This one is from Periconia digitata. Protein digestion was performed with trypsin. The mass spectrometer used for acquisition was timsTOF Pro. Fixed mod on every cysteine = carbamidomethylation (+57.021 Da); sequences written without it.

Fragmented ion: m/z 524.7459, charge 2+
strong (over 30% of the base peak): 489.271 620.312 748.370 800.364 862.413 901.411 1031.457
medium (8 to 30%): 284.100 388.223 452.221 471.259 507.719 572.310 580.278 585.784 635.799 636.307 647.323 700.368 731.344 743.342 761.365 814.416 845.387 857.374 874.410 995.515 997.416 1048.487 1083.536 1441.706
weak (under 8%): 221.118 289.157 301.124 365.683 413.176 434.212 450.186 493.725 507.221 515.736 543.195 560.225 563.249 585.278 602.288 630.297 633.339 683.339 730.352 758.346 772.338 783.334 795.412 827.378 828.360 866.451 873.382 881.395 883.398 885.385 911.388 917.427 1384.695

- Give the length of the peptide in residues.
  It contains 8 residues.

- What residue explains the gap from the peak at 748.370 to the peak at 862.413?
  The residue mass of asparagine (N) is 114.043, which matches the gap of 114.043.

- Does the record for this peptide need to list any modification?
  Negative.

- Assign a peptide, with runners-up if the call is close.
  #1 WNQMTVNR | 99%

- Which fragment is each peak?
  284.100: b2-NH3+, 289.157: y2+, 301.124: b2+, 365.683: y6-H2O++, 388.223: y3+, 471.259: y4-H2O+, 489.271: y4+, 515.736: prec-H2O++, 543.195: b4-NH3+, 560.225: b4+, 620.312: y5+, 730.352: y6-H2O+, 731.344: y6-NH3+, 748.370: y6+, 845.387: y7-NH3+, 857.374: b7-NH3+, 862.413: y7+, 1048.487: prec+

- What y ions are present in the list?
  y2, y3, y4, y5, y6 and y7.